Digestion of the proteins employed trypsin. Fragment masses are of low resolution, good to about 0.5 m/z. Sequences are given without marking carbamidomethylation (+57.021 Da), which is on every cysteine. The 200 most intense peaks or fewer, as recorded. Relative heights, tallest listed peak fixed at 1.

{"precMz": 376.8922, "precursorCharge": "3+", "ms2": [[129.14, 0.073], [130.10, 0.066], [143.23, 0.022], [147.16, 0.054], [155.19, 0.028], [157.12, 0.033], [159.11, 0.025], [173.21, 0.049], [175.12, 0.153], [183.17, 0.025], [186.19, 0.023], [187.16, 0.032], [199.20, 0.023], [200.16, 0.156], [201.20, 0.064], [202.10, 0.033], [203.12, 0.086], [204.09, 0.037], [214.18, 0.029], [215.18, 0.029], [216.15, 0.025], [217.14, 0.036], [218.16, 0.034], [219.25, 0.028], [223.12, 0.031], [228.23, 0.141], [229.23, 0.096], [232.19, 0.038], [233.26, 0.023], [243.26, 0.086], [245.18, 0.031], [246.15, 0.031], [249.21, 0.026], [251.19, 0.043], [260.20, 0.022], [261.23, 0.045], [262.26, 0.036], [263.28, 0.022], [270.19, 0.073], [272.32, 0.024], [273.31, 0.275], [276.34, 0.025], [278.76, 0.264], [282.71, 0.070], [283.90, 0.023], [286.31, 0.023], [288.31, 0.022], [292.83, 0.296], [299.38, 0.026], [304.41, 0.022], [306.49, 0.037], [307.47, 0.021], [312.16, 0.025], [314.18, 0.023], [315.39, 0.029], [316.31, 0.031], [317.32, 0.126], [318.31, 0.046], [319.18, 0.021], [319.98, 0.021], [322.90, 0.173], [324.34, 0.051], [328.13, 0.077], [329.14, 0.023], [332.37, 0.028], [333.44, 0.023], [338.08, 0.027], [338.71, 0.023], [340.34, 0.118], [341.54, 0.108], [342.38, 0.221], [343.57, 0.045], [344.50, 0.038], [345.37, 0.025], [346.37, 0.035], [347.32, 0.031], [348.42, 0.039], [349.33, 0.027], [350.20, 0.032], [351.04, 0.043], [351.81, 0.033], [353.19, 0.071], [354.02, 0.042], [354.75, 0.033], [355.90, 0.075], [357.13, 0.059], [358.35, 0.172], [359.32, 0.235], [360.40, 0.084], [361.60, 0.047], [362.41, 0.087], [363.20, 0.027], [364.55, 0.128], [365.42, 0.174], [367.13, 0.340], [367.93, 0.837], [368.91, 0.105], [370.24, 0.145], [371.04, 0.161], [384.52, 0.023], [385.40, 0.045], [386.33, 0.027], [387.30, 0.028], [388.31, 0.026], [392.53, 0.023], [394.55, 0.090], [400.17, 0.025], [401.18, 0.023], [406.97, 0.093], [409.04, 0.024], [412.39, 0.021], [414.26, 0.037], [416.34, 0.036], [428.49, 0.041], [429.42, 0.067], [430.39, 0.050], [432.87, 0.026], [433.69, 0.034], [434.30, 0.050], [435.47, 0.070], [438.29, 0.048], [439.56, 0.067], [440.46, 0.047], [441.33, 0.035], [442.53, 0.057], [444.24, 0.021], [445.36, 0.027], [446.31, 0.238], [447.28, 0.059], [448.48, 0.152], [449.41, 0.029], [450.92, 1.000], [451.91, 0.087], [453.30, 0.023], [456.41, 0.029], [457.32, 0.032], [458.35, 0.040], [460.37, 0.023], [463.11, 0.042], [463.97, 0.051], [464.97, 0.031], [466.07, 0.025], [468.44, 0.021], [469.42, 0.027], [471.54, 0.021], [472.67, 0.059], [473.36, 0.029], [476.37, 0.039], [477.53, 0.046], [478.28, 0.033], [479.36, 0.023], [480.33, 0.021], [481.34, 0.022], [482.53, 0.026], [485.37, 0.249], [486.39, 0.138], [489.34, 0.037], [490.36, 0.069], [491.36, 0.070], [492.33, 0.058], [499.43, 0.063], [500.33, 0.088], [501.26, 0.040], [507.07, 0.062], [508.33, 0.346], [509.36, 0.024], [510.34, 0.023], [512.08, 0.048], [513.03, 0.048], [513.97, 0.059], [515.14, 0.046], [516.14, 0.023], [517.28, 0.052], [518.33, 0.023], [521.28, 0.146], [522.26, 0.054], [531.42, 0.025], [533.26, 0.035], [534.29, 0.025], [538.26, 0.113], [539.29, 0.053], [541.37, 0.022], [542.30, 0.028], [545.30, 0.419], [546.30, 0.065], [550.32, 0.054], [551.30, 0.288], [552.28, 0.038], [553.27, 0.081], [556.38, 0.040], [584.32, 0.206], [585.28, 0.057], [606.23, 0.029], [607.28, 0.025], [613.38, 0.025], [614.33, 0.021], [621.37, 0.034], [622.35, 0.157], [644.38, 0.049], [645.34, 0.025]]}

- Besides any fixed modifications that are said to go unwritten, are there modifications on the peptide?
  None to report.

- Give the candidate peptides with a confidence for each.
  #1 VKDAAVVEGIK (firm)

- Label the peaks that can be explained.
  200.16 a2
228.23 b2
243.26 b5++ or y2-NH3
273.31 y5++
292.83 b6++
317.32 y3
322.90 y6++
342.38 b7++
358.35 y7++
371.04 precursor-H2O+++
406.97 b8++
446.31 y4
447.28 y4 isotope
485.37 b5
545.30 y5
546.30 y5 isotope
584.32 b6
585.28 b6 isotope

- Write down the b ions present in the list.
  b2, b5, b6, b7 and b8.

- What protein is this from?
  Dynamin-like GTPase OPA1, mitochondrial (CGI_10012557, K1QAA1), residues 173 to 183 (not unique: other genes encoding it, 2).

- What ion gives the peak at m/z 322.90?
  mz=322.90; ion=y6++; description=the last 6 residues (VVEGIK), charge 2+